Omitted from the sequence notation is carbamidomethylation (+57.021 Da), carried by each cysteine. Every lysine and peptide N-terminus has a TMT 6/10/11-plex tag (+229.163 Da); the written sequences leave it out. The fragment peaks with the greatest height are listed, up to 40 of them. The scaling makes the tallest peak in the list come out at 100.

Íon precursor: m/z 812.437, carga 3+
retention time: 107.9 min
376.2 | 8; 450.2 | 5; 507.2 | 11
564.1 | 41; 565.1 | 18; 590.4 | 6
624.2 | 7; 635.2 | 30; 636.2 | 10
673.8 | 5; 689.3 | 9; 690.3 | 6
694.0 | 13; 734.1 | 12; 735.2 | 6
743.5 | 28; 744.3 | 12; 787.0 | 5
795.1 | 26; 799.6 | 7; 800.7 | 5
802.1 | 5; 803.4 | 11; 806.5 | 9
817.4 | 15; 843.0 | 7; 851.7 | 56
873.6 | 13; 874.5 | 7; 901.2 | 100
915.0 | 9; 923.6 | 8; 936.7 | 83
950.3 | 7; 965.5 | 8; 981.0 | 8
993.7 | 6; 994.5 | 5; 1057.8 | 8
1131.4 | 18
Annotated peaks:
450.2  y_3
507.2  y_4
564.1  y_5
565.1  y_5 isotope
635.2  y_6
636.2  y_6 isotope
673.8  b_10^2
734.1  y_7
735.2  y_7 isotope
795.1  b_12^2
806.5  precursor-H2O^3
851.7  b_13^2
901.2  b_14^2
936.7  b_15^2
993.7  b_17^2
1057.8  b_18^2
1131.4  b_19^2 or b_8-NH3
Best match: M(ox)LLLADMDVVNQLVAGGQFR [50%]; else MLLLADM(ox)DVVNQLVAGGQFR [40%]
Too few site-determining ions to place the modification firmly.
Protein: Synaptophysin (Syp, Q62277) | Residues: 1-20 | Protein's organism: Mus musculus | Observed mass: 2434.289 Da

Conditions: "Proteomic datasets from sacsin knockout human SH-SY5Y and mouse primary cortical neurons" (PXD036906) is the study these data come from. The sample under study is from Mus musculus. The peptides result from digestion with trypsin. Ion dissociation was performed by CID. The fragment scans are low resolution (about ±0.5 m/z).